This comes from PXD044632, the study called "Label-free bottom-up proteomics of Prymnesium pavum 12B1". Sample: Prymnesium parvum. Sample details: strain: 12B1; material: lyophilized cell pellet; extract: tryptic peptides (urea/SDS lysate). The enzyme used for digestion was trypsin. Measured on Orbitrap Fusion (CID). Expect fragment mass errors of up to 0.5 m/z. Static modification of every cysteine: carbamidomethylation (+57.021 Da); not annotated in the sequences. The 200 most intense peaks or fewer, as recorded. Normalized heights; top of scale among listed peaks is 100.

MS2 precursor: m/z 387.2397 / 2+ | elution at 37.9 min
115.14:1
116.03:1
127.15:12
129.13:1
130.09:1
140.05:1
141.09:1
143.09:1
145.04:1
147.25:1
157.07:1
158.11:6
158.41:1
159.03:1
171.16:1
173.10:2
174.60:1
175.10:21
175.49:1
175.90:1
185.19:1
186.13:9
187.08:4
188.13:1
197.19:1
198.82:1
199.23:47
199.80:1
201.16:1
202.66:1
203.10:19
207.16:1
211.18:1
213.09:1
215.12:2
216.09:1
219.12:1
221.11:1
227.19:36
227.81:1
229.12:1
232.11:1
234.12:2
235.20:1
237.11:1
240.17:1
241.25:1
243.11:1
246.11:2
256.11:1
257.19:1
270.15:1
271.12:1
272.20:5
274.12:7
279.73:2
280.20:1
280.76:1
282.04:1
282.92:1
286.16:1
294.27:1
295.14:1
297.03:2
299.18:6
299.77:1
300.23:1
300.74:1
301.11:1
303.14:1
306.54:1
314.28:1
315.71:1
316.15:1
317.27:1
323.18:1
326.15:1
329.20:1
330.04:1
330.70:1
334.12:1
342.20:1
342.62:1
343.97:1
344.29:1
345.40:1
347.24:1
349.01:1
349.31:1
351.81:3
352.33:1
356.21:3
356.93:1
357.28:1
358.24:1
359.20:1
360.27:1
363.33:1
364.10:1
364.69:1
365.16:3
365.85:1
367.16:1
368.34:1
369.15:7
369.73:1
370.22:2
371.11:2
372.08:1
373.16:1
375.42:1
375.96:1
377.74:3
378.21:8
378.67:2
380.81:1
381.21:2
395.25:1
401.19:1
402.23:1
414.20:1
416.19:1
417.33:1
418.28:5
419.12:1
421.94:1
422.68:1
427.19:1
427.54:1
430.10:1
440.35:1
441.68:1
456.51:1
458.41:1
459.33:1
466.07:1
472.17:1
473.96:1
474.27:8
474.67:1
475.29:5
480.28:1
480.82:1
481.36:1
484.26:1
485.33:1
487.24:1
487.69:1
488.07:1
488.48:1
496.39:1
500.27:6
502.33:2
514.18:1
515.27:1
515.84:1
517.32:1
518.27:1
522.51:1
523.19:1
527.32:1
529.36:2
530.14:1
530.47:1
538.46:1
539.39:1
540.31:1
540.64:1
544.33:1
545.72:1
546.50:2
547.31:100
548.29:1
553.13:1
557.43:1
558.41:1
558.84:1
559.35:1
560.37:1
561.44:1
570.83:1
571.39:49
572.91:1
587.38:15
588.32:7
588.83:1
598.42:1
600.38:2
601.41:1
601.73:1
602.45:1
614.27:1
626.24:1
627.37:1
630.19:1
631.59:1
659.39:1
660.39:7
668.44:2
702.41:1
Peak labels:
* 418.28 = y4
* 547.31 = y5
* 274.12 = y5++
* 660.39 = y6
* 227.19 = b2
* 356.21 = b3
* 199.23 = a2
* 378.21 = prec-H2O++
* 419.12 = y4 isotope
* 548.29 = y5 isotope
Assignment: LIEAISK
Reliability: favoured
Alternative assignments: LLEALSK [outside chance]
I/L variants: identical fragment masses.